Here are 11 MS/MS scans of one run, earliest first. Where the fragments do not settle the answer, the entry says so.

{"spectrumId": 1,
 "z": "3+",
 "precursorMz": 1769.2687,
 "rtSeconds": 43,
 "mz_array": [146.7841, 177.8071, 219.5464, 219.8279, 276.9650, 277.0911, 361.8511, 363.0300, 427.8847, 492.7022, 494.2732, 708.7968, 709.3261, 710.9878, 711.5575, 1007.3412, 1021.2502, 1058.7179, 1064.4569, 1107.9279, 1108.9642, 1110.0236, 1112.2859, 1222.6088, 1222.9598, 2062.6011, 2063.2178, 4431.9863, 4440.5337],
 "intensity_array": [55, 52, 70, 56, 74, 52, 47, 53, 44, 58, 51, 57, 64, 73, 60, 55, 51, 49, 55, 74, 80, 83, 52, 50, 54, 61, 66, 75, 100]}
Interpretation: no peptide assigned

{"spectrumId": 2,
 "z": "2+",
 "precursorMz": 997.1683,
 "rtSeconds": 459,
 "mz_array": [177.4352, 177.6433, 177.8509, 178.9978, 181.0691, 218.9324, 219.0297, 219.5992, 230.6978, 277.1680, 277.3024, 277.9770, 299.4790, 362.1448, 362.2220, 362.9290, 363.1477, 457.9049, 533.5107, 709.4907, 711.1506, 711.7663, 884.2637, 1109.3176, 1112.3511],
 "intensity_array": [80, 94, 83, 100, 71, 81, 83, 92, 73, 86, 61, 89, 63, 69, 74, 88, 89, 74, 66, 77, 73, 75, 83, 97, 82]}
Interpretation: unidentified

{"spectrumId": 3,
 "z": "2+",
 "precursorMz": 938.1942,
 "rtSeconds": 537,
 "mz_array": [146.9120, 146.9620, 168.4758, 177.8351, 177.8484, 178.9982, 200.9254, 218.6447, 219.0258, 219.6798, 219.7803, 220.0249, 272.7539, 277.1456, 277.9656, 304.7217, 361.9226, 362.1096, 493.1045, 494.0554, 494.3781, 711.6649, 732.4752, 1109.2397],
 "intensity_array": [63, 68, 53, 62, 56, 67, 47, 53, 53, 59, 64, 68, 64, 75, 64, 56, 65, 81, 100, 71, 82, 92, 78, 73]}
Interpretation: not identified

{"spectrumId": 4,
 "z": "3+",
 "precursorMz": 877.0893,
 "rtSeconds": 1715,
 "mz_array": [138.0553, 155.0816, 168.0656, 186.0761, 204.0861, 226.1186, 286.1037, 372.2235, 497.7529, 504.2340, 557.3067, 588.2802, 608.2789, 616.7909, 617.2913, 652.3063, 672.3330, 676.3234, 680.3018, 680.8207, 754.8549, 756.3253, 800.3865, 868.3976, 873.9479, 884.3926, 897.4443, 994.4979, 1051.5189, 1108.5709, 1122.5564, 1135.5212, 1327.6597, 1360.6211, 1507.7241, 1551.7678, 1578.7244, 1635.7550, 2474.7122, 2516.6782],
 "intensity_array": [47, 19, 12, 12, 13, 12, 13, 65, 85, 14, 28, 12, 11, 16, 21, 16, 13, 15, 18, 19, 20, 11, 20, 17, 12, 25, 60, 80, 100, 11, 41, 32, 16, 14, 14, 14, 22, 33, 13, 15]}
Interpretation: no peptide assigned

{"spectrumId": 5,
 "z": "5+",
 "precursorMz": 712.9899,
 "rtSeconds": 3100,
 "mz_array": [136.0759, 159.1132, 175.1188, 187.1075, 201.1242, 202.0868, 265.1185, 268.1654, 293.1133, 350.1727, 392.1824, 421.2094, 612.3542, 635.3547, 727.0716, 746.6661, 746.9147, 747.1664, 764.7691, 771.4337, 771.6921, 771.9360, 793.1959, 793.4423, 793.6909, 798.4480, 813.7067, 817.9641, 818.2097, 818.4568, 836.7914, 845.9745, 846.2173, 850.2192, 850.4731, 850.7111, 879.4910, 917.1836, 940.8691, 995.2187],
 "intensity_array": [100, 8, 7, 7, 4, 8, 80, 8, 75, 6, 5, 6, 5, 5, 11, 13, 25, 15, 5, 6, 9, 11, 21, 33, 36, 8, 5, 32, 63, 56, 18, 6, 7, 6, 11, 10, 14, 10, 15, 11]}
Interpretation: YEVSVYALKDTLTSRPAQGVITTLENVSPPRR [90%]
Formula: C157H258N44O50
Matched intensity: 51%
Order not fixed by the main ion series: Y1-E2, S4-V5, T13-I21, T22-V27, S28-R31
What each peak is:
immonium Y	136.0759
a2	265.1185
b2	293.1133
y23(3+)	836.7914
y26(3+)	940.8691
y24(3+)	879.4910
y27(3+)	995.2187
y20(3+)	727.0716
y25(3+)	917.1836
internal VS-28	159.1132
y22(3+)	798.4480
internal VS	187.1075
y1	175.1188
internal SVYA	421.2094
internal SVY	350.1727
y11(2+)	635.3547
y5	612.3542
b3	392.1824
y21(3+)	764.7691

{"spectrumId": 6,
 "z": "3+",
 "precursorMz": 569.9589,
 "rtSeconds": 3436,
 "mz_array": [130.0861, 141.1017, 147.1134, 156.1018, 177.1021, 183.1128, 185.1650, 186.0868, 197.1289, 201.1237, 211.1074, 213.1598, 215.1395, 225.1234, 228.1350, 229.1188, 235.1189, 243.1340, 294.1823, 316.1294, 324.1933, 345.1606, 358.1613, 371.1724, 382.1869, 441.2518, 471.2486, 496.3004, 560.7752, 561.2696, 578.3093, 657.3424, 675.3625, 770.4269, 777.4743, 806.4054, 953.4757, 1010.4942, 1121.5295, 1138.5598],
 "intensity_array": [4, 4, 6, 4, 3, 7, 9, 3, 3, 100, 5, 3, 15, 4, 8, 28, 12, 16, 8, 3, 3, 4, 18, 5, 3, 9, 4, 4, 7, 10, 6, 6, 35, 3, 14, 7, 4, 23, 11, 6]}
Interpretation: DLELVQGFMPHFFK [99%]
Formula: C82H118N18O20S
Matched intensity: 84%
Order not fixed by the main ion series: D1-L2
What each peak is:
a2	201.1237
y5	675.3625
b2	229.1188
y8	1010.4942
b3	358.1613
internal LE	243.1340
internal LE-28	215.1395
internal PH	235.1189
y9-17	1121.5295
y9-17(2+)	561.2696
internal LV-28	185.1650
y3	441.2518
y2	294.1823
internal VQ	228.1350
y6	806.4054
y4	578.3093
y9	1138.5598
y1	147.1134
b2-18	211.1074
b4	471.2486
internal LE-18	225.1234
y7	953.4757
y1-17	130.0861
internal LV	213.1598
internal PHF	382.1869
internal QG	186.0868

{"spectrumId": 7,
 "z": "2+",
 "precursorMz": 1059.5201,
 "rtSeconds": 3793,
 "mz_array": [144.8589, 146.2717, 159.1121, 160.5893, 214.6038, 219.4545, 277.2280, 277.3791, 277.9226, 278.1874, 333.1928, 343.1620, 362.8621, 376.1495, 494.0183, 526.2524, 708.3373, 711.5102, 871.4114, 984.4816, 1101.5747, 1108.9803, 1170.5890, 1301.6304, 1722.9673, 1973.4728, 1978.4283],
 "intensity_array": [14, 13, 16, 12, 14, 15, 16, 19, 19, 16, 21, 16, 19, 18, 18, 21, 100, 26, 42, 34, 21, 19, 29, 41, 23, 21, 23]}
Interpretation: SVSSVDELMSVLYPDYWK [90%]
Formula: C97H144N20O31S
Matched intensity: 49%
Order not fixed by the main ion series: S1-L8, S10-V11, P14-Y16, W17-K18
What each peak is:
y5	708.3373
y6	871.4114
y10	1301.6304
y7	984.4816
y9	1170.5890
y2	333.1928
internal YPD	376.1495
b4-18	343.1620
a2	159.1121

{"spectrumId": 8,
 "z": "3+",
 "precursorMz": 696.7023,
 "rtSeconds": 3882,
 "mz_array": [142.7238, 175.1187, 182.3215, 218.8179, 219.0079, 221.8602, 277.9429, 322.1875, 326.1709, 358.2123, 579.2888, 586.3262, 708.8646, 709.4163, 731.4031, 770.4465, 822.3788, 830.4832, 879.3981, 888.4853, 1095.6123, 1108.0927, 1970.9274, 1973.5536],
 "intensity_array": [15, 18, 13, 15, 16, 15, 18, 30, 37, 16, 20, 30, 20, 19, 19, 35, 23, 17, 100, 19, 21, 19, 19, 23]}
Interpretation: no reliable match
Some peaks fit a peptide that may have been co-isolated: LPFLDIAPLDIGGADQEFR/3 at m/z 696.37, with y1 175.1187, y2 322.1875, b3 358.2123, y4 579.2888, b5 586.3262, b7 770.4465, y7 822.3788, y8 879.3981, b10 1095.6123

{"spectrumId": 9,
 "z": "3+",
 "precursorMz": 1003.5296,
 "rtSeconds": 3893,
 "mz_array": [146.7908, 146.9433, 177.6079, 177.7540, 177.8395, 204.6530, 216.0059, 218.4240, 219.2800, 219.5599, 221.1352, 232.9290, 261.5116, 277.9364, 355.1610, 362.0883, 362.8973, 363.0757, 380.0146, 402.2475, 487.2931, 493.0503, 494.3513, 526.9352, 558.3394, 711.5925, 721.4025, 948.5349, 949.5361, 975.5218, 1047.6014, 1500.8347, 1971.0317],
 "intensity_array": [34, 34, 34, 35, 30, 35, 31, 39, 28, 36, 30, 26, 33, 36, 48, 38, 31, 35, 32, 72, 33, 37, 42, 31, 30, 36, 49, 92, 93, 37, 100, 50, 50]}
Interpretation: no reliable match
Some peaks fit a peptide that may have been co-isolated: LM(+15.99)EPIYLVEIQC(+57.02)PEQVVGGIYGVLNR/3 at m/z 1002.52, with y3 402.2475, y5 558.3394, y6 721.4025, b8 975.5218, y10 1047.6014

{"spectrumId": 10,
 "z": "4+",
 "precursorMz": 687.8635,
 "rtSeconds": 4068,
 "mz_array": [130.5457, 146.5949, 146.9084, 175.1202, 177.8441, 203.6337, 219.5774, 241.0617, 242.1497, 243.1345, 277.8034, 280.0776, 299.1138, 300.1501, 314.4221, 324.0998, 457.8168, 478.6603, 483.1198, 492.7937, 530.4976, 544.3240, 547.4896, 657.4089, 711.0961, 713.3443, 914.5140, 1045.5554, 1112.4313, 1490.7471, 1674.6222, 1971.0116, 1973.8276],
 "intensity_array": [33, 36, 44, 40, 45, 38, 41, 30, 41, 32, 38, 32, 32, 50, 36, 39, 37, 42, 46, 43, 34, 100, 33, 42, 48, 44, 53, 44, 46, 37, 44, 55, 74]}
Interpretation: not identified

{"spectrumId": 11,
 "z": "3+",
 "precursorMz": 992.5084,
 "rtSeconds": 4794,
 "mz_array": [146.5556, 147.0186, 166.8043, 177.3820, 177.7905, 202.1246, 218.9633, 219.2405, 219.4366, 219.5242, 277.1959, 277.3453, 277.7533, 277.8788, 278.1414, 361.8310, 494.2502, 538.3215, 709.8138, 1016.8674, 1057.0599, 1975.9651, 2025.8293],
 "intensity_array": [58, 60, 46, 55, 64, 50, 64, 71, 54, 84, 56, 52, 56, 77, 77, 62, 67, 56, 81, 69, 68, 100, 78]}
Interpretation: not identified

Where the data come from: The sample under study is from Mus musculus. Protein digestion was performed with trypsin. Instrument = Q Exactive; fragmentation = HCD.